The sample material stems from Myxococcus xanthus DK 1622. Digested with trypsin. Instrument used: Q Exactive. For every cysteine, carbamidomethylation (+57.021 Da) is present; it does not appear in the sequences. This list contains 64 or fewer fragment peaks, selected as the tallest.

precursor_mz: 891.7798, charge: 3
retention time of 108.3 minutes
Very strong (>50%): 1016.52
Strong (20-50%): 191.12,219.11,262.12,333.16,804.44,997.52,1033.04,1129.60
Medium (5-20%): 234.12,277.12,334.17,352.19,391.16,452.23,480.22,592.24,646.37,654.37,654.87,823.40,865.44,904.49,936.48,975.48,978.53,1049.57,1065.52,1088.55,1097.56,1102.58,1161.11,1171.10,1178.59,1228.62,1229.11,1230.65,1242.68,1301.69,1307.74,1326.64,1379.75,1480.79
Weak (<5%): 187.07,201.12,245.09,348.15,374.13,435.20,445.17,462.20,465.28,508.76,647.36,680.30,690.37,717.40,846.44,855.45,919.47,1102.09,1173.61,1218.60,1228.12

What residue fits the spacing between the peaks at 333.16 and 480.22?
A difference of 147.06 is observed; it matches phenylalanine (F), residue mass 147.07.

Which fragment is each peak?
mz,ion
646.37,y5
717.40,y6 +A
804.44,y7 +S
919.47,y8 +D
1016.52,y9 +P
508.76,y9++
1129.60,y10 +L
1242.68,y11 +L
1379.75,y12 +H
690.37,y12++
1480.79,y13 +T
904.49,y16++ +VDI
997.52,y18++ +GE
1033.04,y19++ +A
1097.56,y20++ +E
1171.10,y21++ +F
1228.12,y22++ +N
219.11,b2 +AF
333.16,b3 +N
480.22,b4 +F
680.30,b6 +EA
846.44,y15-NH3++
1088.55,y20-H2O++
592.24,b5-NH3
191.12,a2
452.23,a4
187.07,internal GE
234.12,internal FN-CO
262.12,internal FN
277.12,internal FE
348.15,internal FEA
391.16,internal NFE
462.20,internal NFEA
465.28,internal ITHL
1228.62,y22++ iso1

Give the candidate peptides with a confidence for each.
AFNFEAGEVDITHLLPDSAPFQVR
ID confidence: 0.99
Alternative assignments: none in contention

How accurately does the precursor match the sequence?
The calculated m/z comes out at 891.7818, for an error of -2.2 ppm.

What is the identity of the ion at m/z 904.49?
The signal at m/z 904.49 corresponds to y16++, namely the last 16 residues (VDITHLLPDSAPFQVR), charge 2+.

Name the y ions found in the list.
y5, y6, y7, y8, y9, y10, y11, y12, y13, y16, y18, y19, y20, y21 and y22.